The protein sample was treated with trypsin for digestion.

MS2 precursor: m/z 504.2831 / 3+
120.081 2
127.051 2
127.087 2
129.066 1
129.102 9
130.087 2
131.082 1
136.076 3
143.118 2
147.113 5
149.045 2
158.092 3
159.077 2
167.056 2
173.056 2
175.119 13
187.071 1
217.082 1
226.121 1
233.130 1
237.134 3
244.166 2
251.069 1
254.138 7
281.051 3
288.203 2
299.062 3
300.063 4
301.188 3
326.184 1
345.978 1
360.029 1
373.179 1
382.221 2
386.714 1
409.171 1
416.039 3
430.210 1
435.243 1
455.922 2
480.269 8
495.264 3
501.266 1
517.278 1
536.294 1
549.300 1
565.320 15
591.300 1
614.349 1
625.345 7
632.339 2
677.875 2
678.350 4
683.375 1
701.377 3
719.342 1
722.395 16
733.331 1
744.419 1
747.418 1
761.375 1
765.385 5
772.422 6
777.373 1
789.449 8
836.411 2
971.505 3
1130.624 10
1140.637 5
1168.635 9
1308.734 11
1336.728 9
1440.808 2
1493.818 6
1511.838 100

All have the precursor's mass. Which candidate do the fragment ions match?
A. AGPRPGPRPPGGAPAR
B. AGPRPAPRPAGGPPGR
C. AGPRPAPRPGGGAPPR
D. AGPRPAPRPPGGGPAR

Selected: A, AGPRPGPRPPGGAPAR. Matching the b and y ions to the spectrum gives 12 for A, 6 for B, 7 for C and 7 for D.

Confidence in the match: firm, 99%
Fragment matches: 129.066 b2, 158.092 y1-NH3, 175.119 y1, 226.121 b3, 326.184 y3-NH3, 382.221 b4, 386.714 b8-NH3(2+), 435.243 b9-NH3(2+), 536.294 b6, 549.300 b12(2+), 565.320 y12(2+), 625.345 y7, 683.375 y14-NH3(2+), 722.395 y8, 772.422 b8-NH3, 789.449 b8, 1140.637 a13, 1168.635 b13, 1308.734 a15, 1336.728 b15